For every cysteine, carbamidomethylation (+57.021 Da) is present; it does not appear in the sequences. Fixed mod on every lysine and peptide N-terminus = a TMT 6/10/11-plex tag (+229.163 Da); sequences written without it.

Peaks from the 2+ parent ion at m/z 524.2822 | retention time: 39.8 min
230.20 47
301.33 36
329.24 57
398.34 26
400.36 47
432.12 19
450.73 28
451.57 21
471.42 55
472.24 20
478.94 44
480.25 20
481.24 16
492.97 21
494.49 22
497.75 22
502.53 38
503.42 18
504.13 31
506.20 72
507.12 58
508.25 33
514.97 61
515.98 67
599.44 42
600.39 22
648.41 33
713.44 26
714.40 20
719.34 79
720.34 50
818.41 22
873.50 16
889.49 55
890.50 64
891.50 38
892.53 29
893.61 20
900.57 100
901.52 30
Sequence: VAAQNCR (0.99)
Modifications: only the fixed ones
Formula: C39[13C]4H75N14[15N]O13S
Monoisotopic mass: 1046.5494 Da
Mass error: +0.4 ppm
Matched intensity: 28%
Precursor neutral mass: 1046.550 Da
Labelled peaks:
- y6+, 719.34
- b1+, 329.24
- b3+, 471.42
- b2+, 400.36
- b4+, 599.44
- a1+, 301.33
- y5+, 648.41
- b5+, 713.44
- b4+ M+1, 600.39
- b3+ M+1, 472.24
- b6+, 873.50

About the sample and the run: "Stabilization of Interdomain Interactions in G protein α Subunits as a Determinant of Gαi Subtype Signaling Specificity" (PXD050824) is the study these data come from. Sample: Homo sapiens. On-bead tryptic digestion of proximity-labeled proteins, TMT 11-plex labeling, high-pH reversed-phase fractionation into eight fractions; nanoLC C18 50 cm, Orbitrap Fusion with multinotch SPS-MS3 quantitation. Cleaved with trypsin. The measurements used Orbitrap Fusion as the mass spectrometer and CID for fragmentation. MS2 resolution: low (0.5 m/z tolerance).